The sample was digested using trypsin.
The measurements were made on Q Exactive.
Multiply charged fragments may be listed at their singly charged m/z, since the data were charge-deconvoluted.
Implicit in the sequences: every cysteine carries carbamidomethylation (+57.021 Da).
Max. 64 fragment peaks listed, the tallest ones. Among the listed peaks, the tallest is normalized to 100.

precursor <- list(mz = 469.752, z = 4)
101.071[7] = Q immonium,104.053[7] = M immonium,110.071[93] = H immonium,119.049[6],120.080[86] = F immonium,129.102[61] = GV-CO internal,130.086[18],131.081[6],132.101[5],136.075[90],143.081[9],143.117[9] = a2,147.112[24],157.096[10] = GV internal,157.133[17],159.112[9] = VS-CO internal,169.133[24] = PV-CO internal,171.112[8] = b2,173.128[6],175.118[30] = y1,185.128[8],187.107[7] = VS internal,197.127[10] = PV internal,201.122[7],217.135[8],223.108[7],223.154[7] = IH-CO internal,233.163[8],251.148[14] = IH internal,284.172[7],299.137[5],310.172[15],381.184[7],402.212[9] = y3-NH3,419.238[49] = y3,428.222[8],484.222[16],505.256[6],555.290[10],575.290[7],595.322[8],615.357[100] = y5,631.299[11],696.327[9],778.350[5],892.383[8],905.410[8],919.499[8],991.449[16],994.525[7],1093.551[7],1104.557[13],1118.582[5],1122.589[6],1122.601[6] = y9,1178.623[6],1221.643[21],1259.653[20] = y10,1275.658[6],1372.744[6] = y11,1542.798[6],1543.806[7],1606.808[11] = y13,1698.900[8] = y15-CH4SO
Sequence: LGVSM(ox)IHQELHPVPFR (prob. 0.99)
PTMs: oxidation on M5
Molecular formula: C85H134N24O22S
Calculated mass: 1874.9825 Da
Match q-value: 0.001
Measured neutral mass: 1874.979 Da